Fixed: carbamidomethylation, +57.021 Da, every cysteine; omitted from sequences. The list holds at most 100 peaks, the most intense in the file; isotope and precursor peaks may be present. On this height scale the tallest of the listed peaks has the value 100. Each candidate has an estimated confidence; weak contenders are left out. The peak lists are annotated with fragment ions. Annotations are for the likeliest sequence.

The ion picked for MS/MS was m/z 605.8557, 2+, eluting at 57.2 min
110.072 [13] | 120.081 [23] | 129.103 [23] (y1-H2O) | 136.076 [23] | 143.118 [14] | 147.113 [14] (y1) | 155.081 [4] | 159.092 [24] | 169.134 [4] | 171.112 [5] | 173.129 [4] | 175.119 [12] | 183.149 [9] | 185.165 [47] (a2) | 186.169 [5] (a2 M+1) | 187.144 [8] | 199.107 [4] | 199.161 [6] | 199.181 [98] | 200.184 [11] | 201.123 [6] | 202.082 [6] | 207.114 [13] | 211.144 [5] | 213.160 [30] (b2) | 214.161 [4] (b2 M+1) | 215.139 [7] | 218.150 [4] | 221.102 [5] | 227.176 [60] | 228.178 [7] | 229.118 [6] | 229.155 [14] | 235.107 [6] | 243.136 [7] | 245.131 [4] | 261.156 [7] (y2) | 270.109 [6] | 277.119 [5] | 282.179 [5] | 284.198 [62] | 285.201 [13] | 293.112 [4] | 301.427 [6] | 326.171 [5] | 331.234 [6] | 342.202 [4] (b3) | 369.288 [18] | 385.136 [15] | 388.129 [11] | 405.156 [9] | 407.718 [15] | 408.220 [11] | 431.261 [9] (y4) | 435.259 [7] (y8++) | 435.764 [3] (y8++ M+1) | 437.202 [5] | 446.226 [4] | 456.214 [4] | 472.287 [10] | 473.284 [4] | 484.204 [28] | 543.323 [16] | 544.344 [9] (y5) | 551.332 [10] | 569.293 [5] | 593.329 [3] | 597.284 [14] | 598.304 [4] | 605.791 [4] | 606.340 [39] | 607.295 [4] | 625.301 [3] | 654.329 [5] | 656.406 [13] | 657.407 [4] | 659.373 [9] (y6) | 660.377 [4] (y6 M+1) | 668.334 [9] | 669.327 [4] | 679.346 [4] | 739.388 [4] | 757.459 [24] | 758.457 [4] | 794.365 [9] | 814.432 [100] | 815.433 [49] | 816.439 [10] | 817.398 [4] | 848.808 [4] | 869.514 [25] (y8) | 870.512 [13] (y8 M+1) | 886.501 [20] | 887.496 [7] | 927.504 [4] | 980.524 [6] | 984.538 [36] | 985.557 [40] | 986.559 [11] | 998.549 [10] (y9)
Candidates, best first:
  VIEPLDIGINK | almost certain
Modified residues: none; Bond coverage: 7 of 10; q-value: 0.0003; Protein match: Uncharacterized protein col6a3 isoform X1 (col6a3, A0AC58GGD6); Location: 665-675; Organism: Danio rerio; Order taken from the database: V1-I2, P4-L5, G8-I9

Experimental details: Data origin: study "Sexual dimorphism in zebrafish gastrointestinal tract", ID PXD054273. Origin (species): Danio rerio. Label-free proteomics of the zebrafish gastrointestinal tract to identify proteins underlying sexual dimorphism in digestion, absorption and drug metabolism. Experimental condition: material: gastrointestinal tract. The sample was digested using trypsin. Spectra were recorded on Q Exactive HF using HCD fragmentation.